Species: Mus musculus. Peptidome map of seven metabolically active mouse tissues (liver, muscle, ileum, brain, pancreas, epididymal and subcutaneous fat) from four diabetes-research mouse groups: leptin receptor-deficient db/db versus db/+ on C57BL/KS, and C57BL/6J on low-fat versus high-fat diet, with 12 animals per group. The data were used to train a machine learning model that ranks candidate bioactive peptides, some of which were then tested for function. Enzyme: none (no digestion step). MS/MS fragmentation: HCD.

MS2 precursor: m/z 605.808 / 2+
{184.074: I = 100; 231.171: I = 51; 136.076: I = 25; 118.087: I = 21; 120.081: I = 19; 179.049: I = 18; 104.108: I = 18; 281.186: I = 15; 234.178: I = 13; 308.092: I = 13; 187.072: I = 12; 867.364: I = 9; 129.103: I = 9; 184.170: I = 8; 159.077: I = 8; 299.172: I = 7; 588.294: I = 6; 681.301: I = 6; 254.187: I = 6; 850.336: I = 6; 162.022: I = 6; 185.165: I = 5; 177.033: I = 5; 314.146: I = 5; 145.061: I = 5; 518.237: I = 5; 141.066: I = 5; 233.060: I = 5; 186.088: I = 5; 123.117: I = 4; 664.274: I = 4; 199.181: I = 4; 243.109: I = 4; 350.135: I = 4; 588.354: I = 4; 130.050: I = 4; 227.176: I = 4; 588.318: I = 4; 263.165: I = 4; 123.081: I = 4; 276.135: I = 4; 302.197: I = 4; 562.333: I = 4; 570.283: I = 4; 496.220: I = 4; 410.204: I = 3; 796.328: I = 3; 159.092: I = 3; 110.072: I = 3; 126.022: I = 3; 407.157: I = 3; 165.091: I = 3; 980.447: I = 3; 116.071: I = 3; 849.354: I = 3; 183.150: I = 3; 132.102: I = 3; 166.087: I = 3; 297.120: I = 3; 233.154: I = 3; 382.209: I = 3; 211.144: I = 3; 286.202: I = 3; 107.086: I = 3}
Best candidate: GEYGFQNAILV - 50% or GEYGFQNALIV - 50%
Matched peaks, taking the likeliest candidate: y1 118.087, y2 231.171, b2 187.072, b3 350.135, b4 407.157, b7 796.328, b8 867.364, b9 980.447, b6-H2O 664.274, b8-H2O 849.354, b8-NH3 850.336, a2 159.077, internal NAI 299.172, internal QNA 314.146, internal YGFQ 496.220, immonium F 120.081, immonium Y 136.076